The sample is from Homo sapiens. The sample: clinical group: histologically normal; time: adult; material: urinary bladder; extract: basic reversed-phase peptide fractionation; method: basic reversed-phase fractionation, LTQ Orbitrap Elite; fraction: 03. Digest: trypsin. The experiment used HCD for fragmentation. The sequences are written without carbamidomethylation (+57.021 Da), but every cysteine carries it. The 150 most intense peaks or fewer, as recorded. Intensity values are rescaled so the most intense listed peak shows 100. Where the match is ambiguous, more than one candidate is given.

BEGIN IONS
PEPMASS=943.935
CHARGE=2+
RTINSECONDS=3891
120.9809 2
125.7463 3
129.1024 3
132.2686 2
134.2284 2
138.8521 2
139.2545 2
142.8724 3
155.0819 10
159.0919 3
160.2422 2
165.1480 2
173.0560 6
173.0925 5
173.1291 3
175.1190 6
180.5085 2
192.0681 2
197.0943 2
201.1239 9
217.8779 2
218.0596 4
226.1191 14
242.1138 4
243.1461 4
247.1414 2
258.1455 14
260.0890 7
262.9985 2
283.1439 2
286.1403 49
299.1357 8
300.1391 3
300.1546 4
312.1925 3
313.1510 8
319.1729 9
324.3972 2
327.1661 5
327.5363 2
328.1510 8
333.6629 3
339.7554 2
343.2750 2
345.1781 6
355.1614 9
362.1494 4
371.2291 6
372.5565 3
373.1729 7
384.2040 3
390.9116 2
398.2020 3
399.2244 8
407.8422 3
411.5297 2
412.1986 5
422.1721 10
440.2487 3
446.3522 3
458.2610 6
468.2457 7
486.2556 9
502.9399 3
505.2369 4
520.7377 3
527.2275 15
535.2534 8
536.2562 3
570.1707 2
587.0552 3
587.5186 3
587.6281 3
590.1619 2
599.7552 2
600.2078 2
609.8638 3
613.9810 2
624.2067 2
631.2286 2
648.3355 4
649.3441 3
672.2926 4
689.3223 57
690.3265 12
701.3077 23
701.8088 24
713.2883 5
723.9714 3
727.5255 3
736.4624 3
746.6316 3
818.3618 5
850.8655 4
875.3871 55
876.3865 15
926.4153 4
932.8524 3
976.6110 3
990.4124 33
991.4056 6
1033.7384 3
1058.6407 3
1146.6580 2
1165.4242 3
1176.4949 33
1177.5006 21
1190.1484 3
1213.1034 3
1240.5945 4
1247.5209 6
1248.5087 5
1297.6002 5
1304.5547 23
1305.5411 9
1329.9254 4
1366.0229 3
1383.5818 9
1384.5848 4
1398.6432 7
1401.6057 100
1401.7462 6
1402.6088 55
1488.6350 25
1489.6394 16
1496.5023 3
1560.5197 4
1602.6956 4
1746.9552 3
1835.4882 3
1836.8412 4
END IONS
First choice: DGLLSPGAWN[Deamidated]GEPSGEGSR (0.99)
Modified residues: deamidation on N10; Elemental formula: C79H119N23O31; Theoretical neutral mass: 1885.8442 Da; Share of listed intensity explained: 68%; Bond coverage: 14 of 18; Protein: Junctophilin-2 (JPH2, Q9BR39); Species: Homo sapiens; Precursor neutral mass: 1885.855 Da; Order not shown by the fragments: D1-G2, P13-S14, G15-E16, G17-S18
Peak annotations: 1401.6057 is y(14); 689.3223 is y(7); 1402.6088 is y(14) M+1; 875.3871 is y(9); 286.1403 is b(3); 1176.4949 is y(11); 990.4124 is y(10); 1488.6350 is y(15); 701.8088 is y(14)++ M+1; 701.3077 is y(14)++; 1304.5547 is y(13); 1177.5006 is y(11) M+1; 1489.6394 is y(15) M+1; 527.2275 is internal-PGAWN[Deamidated]; 876.3865 is y(9) M+1; 258.1455 is a(3); 226.1191 is internal-PGA; 690.3265 is y(7) M+1; 155.0819 is internal-PG; 319.1729 is y(3); 201.1239 is internal-LS; 486.2556 is b(5); 399.2244 is b(4); 313.1510 is internal-SPGA; 468.2457 is b(5)-H2O; 1247.5209 is y(12); 458.2610 is a(5); 175.1190 is y(1); 371.2291 is a(4); 173.0560 is b(2); 412.1986 is internal-PGAW; 818.3618 is y(8); 505.2369 is y(5); 672.2926 is y(7)-NH3; 242.1138 is internal-SPG; 159.0919 is imm(W); 173.1291 is internal-LS-CO